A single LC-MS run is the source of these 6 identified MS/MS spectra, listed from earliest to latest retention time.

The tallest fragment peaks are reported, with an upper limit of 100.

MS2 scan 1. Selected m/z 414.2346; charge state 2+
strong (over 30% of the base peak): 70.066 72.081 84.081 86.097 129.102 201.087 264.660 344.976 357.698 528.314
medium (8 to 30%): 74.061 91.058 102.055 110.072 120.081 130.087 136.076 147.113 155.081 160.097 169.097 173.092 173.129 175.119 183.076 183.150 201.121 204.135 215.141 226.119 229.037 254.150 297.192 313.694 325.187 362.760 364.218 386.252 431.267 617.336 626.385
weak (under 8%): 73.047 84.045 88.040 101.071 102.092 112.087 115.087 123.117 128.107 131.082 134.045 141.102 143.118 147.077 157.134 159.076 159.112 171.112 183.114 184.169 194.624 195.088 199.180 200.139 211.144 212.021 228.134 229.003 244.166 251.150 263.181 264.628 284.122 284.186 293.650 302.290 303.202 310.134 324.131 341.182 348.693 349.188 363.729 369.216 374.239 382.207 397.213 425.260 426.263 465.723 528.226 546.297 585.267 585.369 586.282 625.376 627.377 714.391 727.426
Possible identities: {"EAVPGAVGK": "secure, 99%"}
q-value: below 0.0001
Peaks accounted for:
147.113,y1
204.135,y2
303.202,y3
374.239,y4
528.314,y6
264.660,y6²⁺
627.377,y7
201.087,b2
397.213,b4
129.102,y1-H2O
130.087,y1-NH3
183.076,b2-H2O
102.055,a1
173.092,a2
226.119,int. PGA
228.134,int. GAV
254.150,int. VPG
325.187,int. AVPG
382.207,int. PGAVG
70.066,imm. P
72.081,imm. V
84.045,imm. E-H2O
84.081,imm. K-NH3

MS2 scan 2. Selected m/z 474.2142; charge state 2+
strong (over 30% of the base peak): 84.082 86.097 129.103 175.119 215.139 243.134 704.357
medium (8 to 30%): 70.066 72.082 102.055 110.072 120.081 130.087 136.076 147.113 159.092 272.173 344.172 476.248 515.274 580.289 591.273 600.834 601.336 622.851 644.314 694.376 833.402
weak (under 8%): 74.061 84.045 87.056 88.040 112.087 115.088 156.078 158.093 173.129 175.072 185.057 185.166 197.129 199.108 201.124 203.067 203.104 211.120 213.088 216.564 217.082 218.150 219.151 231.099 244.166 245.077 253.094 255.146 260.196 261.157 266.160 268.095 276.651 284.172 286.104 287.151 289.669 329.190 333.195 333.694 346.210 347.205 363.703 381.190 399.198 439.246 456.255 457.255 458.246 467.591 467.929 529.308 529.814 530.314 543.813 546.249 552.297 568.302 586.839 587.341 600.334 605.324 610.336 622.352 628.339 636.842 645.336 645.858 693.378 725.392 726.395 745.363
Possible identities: {"DSTEGWPR": "secure, 99%"}
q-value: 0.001
Peaks accounted for:
175.119,y1
272.173,y2
458.246,y3
515.274,y4
644.314,y5
745.363,y6
203.067,b2
158.093,y1-NH3
255.146,y2-NH3
185.057,b2-H2O
286.104,b3-H2O
88.040,a1
175.072,a2
70.066,imm. P
74.061,imm. T
84.045,imm. E-H2O
102.055,imm. E
112.087,imm. R-NH3
159.092,imm. W

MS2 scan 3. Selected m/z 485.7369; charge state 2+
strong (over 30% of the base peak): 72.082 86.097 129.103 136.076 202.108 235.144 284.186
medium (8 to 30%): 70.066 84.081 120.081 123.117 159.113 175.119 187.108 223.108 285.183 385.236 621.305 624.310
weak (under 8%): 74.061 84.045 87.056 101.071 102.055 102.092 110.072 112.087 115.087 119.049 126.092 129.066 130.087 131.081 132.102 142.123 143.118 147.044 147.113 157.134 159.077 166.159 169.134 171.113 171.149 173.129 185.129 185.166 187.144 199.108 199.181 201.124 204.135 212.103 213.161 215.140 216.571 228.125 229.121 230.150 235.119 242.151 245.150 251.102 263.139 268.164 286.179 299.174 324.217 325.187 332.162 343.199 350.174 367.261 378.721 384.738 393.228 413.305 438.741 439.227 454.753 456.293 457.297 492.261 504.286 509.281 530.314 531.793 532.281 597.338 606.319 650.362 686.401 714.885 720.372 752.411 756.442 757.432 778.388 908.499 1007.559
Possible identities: {"SYVESVMR": "probable, 85%"}
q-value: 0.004
Peaks accounted for:
175.119,y1
492.261,y4
621.305,y5
720.372,y6
251.102,b2
350.174,b3
332.162,b3-H2O
223.108,a2
72.082,imm. V
84.045,imm. E-H2O
102.055,imm. E
112.087,imm. R-NH3
136.076,imm. Y
Probable second peptide in the scan: YVSVVGVKPHSGNL, 3+, precursor 485.94. Ions: y1 132.102, b2 263.139, y6 624.310, y7 752.411, y9 908.499, y10 1007.559

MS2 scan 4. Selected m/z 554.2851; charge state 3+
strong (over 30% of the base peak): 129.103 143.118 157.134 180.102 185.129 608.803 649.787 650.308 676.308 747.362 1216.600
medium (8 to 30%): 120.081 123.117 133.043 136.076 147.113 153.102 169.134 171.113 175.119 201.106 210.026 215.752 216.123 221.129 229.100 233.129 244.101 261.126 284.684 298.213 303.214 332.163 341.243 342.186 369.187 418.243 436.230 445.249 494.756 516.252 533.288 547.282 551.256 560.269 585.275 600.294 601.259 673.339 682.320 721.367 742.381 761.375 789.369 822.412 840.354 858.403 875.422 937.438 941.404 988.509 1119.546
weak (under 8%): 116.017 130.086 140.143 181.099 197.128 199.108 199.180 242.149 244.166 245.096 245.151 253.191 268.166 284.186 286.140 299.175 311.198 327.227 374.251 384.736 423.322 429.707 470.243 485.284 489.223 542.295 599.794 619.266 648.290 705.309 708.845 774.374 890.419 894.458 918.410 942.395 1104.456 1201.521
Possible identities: {"IALM[Oxidation]PMLQAEEDRK": "secure, 99%"}
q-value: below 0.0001
Peaks accounted for:
147.113,y1
303.214,y2
418.243,y3
547.282,y4
747.362,y6
875.422,y7
988.509,y8
494.756,y8²⁺
1119.546,y9
1216.600,y10
608.803,y10²⁺
682.320,y11²⁺
774.374,y13²⁺
185.129,b2
298.213,b3
445.249,b4
542.295,b5
673.339,b6
129.103,y1-H2O
130.086,y1-NH3
858.403,y7-NH3
429.707,y7-NH3²⁺
599.794,y10-H2O²⁺
600.294,y10-NH3²⁺
742.381,y13-CH4SO²⁺
157.134,a2
332.163,int. ALM[Oxidation]
342.186,int. PML
470.243,int. PMLQ
489.223,int. LM[Oxidation]PM

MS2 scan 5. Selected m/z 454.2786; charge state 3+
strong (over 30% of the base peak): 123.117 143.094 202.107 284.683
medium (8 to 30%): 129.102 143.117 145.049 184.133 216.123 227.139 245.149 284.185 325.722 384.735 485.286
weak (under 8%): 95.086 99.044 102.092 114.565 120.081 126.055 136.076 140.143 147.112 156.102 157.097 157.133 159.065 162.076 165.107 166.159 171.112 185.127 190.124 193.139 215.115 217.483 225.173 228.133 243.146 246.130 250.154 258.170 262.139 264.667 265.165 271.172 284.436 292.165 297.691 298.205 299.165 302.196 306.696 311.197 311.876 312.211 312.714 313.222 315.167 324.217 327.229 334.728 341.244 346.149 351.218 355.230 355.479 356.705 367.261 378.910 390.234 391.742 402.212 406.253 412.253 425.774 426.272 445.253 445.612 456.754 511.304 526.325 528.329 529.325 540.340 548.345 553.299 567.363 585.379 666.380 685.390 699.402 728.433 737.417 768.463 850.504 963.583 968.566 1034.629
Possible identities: {"VAGVALLALYKDK": "probable, 90%"}
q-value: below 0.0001
Peaks accounted for:
147.112,y1
262.139,y2
390.234,y3
553.299,y4
666.380,y5
737.417,y6
850.504,y7
963.583,y8
1034.629,y9
171.112,b2
228.133,b3
129.102,y1-H2O
143.117,a2
136.076,imm. Y

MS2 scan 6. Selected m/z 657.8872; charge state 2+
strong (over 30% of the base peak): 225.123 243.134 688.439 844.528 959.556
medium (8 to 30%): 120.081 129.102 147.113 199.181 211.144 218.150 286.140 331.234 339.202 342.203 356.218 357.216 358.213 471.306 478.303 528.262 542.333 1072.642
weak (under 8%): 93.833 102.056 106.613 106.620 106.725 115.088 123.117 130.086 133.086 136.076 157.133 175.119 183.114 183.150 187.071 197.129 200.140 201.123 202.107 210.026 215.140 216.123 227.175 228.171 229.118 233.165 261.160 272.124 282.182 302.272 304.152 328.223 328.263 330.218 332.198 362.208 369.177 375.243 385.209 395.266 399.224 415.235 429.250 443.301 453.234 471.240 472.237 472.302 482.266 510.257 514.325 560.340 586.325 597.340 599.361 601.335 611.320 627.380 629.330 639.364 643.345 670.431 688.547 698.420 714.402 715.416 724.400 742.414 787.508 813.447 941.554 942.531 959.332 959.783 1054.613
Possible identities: {"[Acetyl]-SILDGVPLFLAK": "secure, 99%"}
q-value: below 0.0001
Peaks accounted for:
147.113,y1
218.150,y2
331.234,y3
478.303,y4
688.439,y6
787.508,y7
844.528,y8
959.556,y9
1072.642,y10
243.134,b2
356.218,b3
471.240,b4
528.262,b5
129.102,y1-H2O
130.086,y1-NH3
200.140,y2-H2O
201.123,y2-NH3
942.531,y9-NH3
225.123,b2-H2O
453.234,b4-H2O
510.257,b5-H2O
102.056,a1
215.140,a2
328.223,a3
183.150,int. PL-CO
197.129,int. VP
199.181,int. IL-CO
211.144,int. PL
227.175,int. IL
229.118,int. LD
233.165,int. LF-CO
261.160,int. LF
272.124,int. DGV
286.140,int. LDG
332.198,int. FLA
342.203,int. ILD
358.213,int. PLF
369.177,int. DGVP
385.209,int. LDGV
399.224,int. ILDG
542.333,int. PLFLA
120.081,imm. F

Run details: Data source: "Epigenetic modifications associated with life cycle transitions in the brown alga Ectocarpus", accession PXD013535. The origin of the sample is Ectocarpus siliculosus. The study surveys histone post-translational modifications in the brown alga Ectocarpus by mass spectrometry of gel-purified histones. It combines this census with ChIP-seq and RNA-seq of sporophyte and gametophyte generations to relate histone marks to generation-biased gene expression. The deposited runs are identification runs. The sample: strain: Ec32; material: histones from isolated nuclei; extract: acid-extracted histones, SDS-PAGE gel band, protease digest. Proteins were digested with trypsin. Instrument used: Q Exactive HF-X. Fragmentation used: HCD.